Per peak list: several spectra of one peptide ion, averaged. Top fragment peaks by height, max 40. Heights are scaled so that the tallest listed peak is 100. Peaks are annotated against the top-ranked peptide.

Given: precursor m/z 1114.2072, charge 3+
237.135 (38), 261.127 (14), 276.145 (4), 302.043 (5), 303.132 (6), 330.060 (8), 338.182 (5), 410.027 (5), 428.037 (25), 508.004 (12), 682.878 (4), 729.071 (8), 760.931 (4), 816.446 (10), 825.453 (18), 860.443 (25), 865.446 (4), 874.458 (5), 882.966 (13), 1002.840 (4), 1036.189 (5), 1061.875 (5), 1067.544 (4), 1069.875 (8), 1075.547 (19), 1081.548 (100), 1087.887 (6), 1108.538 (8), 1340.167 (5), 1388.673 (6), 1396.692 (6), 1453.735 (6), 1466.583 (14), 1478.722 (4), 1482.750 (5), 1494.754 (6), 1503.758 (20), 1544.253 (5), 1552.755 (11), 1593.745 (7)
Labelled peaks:
- 682.878: y12²⁺
- 760.931: y13²⁺
- 825.453: y14²⁺
- 882.966: y15²⁺
- 1552.755: y27²⁺
- 237.135: b2
- 338.182: b3
- 816.446: y14-H2O²⁺
- 874.458: y15-NH3²⁺
- 1396.692: y25-H3PO4²⁺
- 1503.758: y27-H3PO4²⁺
- 1478.722: b14-H3PO4
- 1593.745: b15-H3PO4
- 1081.548: p-H3PO4³⁺
- 1108.538: p-NH3³⁺
Ranked matches:
  HVTLNGS[Phospho]EESIITDDERPFVAHRPSAVQR - 40%
  HVTLNGSEES[Phospho]IITDDERPFVAHRPSAVQR - 35%
  HVTLNGSEESIIT[Phospho]DDERPFVAHRPSAVQR - 10%

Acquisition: In terms of species, the sample is from Escherichia coli. MS2 fragmentation method: HCD.